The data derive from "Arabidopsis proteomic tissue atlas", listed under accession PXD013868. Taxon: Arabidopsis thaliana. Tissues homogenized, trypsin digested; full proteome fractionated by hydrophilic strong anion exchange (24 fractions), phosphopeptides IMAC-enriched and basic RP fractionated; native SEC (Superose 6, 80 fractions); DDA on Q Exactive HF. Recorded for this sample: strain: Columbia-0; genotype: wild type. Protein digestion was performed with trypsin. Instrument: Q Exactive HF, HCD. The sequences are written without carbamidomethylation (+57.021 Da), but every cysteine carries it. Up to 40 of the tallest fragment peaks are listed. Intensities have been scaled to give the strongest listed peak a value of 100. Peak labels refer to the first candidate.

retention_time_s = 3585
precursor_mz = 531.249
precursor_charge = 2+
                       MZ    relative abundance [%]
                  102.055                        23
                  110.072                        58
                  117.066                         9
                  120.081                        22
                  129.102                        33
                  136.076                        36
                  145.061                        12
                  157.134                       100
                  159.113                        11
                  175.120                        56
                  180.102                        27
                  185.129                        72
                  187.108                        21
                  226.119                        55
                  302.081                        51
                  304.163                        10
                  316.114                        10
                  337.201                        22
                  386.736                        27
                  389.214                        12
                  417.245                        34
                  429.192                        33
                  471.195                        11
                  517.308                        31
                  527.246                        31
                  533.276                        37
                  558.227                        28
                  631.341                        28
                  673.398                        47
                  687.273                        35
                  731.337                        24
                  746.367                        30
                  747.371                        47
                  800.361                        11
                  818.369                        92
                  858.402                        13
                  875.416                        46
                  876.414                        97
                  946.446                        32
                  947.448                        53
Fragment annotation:
y4	527.246
y6 +GF	731.337
y7 +S	818.369
b2 +GS	145.061
y7-H2O	800.361
b3-H2O	226.119
a2	117.066
int GFHE	471.195
imm(E)	102.055
imm(H)	110.072
imm(F)	120.081
Peptide call: GSVSGFHEEL
ID confidence: 0.90
PTMs: none; Chemical formula: C46H68N12O17; Monoisotopic mass: 1060.4825 Da; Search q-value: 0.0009; Observed mass: 1060.483 Da
Likely co-fragmented peptide: LAEDVDLER [z=2] - y1 175.120, b2 185.129, y2 304.163, y3 417.245, y5 631.341, y6 746.367, y7 875.416, y8 946.446